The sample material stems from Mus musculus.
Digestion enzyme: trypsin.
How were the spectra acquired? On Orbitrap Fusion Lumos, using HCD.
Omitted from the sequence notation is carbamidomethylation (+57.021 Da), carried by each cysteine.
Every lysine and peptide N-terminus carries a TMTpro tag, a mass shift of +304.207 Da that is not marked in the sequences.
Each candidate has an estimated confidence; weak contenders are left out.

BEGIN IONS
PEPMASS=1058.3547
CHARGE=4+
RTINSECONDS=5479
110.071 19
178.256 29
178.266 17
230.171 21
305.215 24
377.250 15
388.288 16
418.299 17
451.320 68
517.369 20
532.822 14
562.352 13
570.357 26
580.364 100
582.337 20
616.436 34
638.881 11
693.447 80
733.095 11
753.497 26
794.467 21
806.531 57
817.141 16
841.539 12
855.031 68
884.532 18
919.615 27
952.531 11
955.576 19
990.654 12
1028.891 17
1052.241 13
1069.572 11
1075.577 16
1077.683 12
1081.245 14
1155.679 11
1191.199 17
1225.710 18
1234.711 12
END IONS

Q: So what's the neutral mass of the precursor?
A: A neutral mass of 4229.390 Da follows from (m/z − 1.00728) × 4.

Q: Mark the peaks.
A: {"451.320": "y1", "580.364": "y2", "693.447": "y3", "806.531": "y4", "919.615": "y5", "990.654": "y6", "1077.683": "y7", "418.299": "b1", "517.369": "b2", "616.436": "b3", "753.497": "b4", "377.250": "b4^2+", "884.532": "b5", "955.576": "b6", "582.337": "b8^2+", "638.881": "b9^2+", "855.031": "b10^2+", "570.357": "b10^3+", "562.352": "y2-18", "110.071": "imm. H", "305.215": "whole tag"}

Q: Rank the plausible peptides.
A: IVVHMAHALKPGEFGLASICNGGGGASALLIEK [firm]

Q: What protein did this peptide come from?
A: Acetyl-CoA acetyltransferase, mitochondrial (Acat1, Q8QZT1), residues 391 to 423.

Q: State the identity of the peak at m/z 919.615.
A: What appears at m/z 919.615 is y5, namely the last 5 residues (LLIEK), charge 1+.